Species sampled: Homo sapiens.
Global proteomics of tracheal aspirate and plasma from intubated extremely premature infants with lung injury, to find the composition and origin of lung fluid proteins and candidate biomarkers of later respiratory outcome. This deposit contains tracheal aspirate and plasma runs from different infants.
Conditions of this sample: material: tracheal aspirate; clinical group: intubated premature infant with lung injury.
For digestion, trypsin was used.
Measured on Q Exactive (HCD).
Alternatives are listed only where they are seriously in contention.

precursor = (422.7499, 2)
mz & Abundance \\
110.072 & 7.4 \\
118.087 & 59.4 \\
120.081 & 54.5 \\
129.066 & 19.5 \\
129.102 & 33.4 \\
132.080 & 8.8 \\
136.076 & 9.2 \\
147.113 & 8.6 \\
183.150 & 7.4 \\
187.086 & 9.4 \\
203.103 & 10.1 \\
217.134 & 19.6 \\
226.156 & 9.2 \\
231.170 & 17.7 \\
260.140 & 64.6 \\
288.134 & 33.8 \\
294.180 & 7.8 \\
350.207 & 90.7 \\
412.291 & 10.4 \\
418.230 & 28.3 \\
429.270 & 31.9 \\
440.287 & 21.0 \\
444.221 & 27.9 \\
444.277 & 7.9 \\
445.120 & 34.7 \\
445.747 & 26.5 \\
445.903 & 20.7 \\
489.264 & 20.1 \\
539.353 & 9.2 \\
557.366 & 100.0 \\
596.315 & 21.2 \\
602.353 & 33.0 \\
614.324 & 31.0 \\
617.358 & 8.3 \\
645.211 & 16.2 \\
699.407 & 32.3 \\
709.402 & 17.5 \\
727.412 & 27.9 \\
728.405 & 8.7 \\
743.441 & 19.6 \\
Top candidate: TWKPTLV
Match confidence: secure
Also possible: none
Monoisotopic mass: 843.4854 Da; Mass error: -0.2 ppm; Bond coverage: 5 of 6; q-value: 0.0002; From protein: Actin-related protein 2/3 complex subunit 1B (ARPC1B, O15143); Protein's organism: Homo sapiens; Measured neutral mass: 843.485 Da; Residues whose order the peaks leave open: P4-T5
Annotated peaks: y1 = 118.09 | int(KP) = 226.16 | y2 = 231.17 | a2 = 260.14 | b2 = 288.13 | y4 = 429.27 | int(KPTL) = 440.29 | y5-H2O = 539.35 | y5 = 557.37 | b5-H2O = 596.32 | b5 = 614.32 | b6-H2O = 709.40 | b6 = 727.41 | y6 = 743.44